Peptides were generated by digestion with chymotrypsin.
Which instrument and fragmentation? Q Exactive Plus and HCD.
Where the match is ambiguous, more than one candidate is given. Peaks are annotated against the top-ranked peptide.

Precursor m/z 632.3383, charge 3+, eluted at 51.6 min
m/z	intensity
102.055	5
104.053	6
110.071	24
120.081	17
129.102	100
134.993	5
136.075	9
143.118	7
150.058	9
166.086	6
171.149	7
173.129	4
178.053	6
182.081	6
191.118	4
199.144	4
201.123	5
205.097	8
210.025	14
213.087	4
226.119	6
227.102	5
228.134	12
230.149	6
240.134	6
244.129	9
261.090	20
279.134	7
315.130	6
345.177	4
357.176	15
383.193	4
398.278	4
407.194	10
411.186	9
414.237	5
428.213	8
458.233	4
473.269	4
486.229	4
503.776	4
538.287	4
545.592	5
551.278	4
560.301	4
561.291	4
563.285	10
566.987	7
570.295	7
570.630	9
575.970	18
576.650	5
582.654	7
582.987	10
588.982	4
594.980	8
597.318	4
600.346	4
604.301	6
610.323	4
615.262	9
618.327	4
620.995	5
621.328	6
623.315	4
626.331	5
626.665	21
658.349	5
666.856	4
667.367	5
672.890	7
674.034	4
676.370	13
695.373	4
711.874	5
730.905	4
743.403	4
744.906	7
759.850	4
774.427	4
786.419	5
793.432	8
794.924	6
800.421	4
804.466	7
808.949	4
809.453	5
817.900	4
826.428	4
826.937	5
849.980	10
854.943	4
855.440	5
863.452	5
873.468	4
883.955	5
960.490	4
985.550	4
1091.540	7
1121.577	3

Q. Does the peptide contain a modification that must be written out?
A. No, none.

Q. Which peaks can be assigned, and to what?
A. y1 +M 150.058 | y3 +KE 407.194 | y5 +GV 563.285 | y6 +L 676.370 | y7 +K 804.466 | y9++ +AM 503.776 | y10 +D 1121.577 | y10++ 561.291 | y13++ +TTV 711.874 | y15++ +TK 826.428 | y16++ +D 883.955 | b2 +KD 244.129 | b3 +T 345.177 | b4 +K 473.269 | b7 +TTV 774.427 | b9 +DA 960.490 | b10 +M 1091.540 | b11++ +K 610.323 | b12++ +L 666.856 | b13++ +G 695.373 | b14++ +V 744.906 | b15++ +K 808.949 | b16++ +E 873.468 | y2-H2O 261.090 | b2-H2O 226.119 | b2-NH3 227.102 | b4-H2O++ 228.134 | b6-NH3 658.349 | parent-H2O+++ 626.331 | parent-NH3+++ 626.665 | int. KLGV 398.278 | int. GVKE 414.237 | Imm-E 102.055 | Imm-M 104.053 | b15++ 13C 809.453 | y15++ 13C 826.937

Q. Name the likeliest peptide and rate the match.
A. KDTKTTVDAMKLGVKEM
Match confidence: 99%
Other possibilities: none close

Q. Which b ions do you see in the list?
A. b2, b3, b4, b7, b9, b10, b11, b12, b13, b14, b15 and b16.

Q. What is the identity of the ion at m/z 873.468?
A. The annotation at m/z 873.468 is b16++, which stands for the first 16 residues (KDTKTTVDAMKLGVKE), charge 2+.

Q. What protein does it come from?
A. Charged multivesicular body protein 5 (CHMP5, Q9NZZ3), residues 100 to 116.

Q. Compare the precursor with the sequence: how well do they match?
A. Calculated m/z: 632.3374; error: +1.4 ppm.